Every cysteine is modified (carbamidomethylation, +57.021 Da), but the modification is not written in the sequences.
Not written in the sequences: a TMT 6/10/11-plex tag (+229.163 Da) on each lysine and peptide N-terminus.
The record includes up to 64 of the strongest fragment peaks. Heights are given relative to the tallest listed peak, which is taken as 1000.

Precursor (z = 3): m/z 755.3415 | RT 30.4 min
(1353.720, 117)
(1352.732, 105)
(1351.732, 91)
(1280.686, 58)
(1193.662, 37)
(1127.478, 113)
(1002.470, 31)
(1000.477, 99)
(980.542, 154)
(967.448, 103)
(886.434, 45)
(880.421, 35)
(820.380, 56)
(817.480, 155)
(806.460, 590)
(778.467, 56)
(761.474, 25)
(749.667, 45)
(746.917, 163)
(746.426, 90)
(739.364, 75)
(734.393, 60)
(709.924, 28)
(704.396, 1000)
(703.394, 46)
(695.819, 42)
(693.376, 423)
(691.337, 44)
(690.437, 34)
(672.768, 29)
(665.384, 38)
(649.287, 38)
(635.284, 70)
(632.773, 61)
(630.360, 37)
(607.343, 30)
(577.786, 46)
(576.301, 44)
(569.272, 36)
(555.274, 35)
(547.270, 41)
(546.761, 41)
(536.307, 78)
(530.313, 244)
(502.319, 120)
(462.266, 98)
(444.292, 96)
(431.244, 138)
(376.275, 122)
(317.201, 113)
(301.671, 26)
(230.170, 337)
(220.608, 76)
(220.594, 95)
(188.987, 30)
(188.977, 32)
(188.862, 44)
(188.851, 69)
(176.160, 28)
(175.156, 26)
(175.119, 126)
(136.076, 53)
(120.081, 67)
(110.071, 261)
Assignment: NMTYFNHCFENDSTVR 0.99
Mods: only the fixed ones; Monoisotopic mass: 2262.9989 Da; Mass error: +1.7 ppm; Matched intensity: 25%; Backbone bonds with an ion: 10 of 15; From protein: AarF/ABC1/UbiB kinase family protein (DQK91_09495, A0A6P1ZI11); Observed mass: 2263.003 Da; Order not shown by the fragments: N1-T3, N11-D12, S13-V15
Fragment ions: 110.071 is imm H; 120.081 is imm F; 136.076 is imm Y; 175.119 is y1; 230.170 is tag ion; 462.266 is y4; 569.272 is b7++; 576.301 is b3; 632.773 is y10++; 649.287 is b8++; 691.337 is y6; 739.364 is b4; 749.667 is parent-NH3+++; 820.380 is y7; 886.434 is b5; 967.448 is y8; 1000.477 is b6; 1127.478 is y9

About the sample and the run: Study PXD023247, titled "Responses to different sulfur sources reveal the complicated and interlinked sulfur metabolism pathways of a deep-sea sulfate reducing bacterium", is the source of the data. The material is from Oceanidesulfovibrio marinus. The sample: run type: fraction series; strain: CS1; material: cells. The enzyme used for digestion was trypsin. Spectra were acquired by HCD fragmentation; the instrument was Q Exactive Plus.